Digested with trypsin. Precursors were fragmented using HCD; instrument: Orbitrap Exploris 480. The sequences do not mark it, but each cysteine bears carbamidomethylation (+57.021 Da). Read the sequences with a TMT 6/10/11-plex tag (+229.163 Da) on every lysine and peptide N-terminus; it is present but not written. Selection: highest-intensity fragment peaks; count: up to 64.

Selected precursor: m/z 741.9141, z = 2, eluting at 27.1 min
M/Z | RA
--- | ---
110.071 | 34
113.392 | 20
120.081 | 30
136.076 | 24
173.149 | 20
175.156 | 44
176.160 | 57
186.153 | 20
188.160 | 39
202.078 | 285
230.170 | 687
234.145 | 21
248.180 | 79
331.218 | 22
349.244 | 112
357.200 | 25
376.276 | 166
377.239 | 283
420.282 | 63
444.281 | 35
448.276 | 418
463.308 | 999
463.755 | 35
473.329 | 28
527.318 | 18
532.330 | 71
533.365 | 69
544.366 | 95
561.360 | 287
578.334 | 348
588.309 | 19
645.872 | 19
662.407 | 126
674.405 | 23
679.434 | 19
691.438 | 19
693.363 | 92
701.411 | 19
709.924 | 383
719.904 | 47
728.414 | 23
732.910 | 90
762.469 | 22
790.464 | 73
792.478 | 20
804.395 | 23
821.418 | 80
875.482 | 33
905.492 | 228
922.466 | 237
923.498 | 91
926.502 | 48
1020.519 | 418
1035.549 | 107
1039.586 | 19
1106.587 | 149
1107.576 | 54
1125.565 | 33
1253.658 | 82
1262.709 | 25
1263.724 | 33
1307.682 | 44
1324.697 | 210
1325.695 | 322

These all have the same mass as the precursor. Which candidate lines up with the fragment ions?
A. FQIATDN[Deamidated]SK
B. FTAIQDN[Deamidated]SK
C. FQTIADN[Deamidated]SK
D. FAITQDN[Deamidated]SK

D, that is, FAITQDN[Deamidated]SK. The number of matched b and y ions is 9 for A, 11 for B, 9 for C and 15 for D.

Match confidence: 0.99
What each peak is:
376.28 → y1
463.31 → y2
578.33 → y3
693.36 → y4
821.42 → y5
922.47 → y6
1035.55 → y7
1106.59 → y8
377.24 → b1
448.28 → b2
561.36 → b3
662.41 → b4
790.46 → b5
905.49 → b6
1020.52 → b7
804.40 → y5-NH3
349.24 → a1
420.28 → a2
533.37 → a3
762.47 → a5
732.91 → p-H2O 2+
120.08 → Imm-F
230.17 → intact tag